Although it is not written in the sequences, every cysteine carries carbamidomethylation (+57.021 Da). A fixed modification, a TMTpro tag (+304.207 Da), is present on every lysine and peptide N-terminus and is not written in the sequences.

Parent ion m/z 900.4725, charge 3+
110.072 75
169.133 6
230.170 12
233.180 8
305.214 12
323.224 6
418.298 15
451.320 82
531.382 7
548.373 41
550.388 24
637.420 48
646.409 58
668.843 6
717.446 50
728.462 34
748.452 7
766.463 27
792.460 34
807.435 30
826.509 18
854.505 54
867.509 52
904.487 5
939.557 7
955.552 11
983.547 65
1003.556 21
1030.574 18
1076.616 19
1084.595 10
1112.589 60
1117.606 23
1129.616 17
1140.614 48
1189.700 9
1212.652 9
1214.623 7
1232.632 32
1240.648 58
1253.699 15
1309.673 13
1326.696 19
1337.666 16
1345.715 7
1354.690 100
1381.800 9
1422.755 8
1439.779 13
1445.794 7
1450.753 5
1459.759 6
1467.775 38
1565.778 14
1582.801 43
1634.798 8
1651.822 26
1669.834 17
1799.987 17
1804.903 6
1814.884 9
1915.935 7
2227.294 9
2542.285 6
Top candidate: LLDAHEEQNIDSYTESVK
Conf.: 99%
PTMs: only the fixed ones | Formula: C105[13C]14H189N25[15N]4O41 | Precursor error: +0.4 ppm | Matched intensity: 74% | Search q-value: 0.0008 | Precursor neutral mass: 2698.396 Da | Order taken from the database: none
Identified fragments: 451.32 (y1); 550.39 (y2); 637.42 (y3); 766.46 (y4); 867.51 (y5); 1030.57 (y6); 1117.61 (y7); 1232.63 (y8); 1345.72 (y9); 1459.76 (y10); 418.30 (b1); 531.38 (b2); 646.41 (b3); 717.45 (b4); 854.51 (b5); 983.55 (b6); 1112.59 (b7); 1240.65 (b8); 1354.69 (b9); 1467.78 (b10); 1582.80 (b11); 1669.83 (b12); 748.45 (y4-H2O); 1214.62 (y8-H2O); 1337.67 (b9-NH3); 668.84 (b9-H2O++); 1450.75 (b10-NH3); 1565.78 (b11-NH3); 1651.82 (b12-H2O); 1814.88 (b13-H2O); 1915.94 (b14-H2O); 826.51 (a5); 955.55 (a6); 1084.60 (a7); 1212.65 (a8); 1326.70 (a9); 1439.78 (a10); 110.07 (immonium H); 305.21 (whole tag)

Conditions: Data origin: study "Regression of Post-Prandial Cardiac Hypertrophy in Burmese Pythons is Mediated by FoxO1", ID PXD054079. Sample: Python bivittatus. Sample details: material: heart ventricle tissue; mixed: pooled feeding timepoints (TMT multiplex). Proteolysis: trypsin. The mass spectrometer used for acquisition was Q Exactive HF-X. These are deconvoluted peaks, so an ion of higher charge, the precursor included, can appear at its 1+ m/z.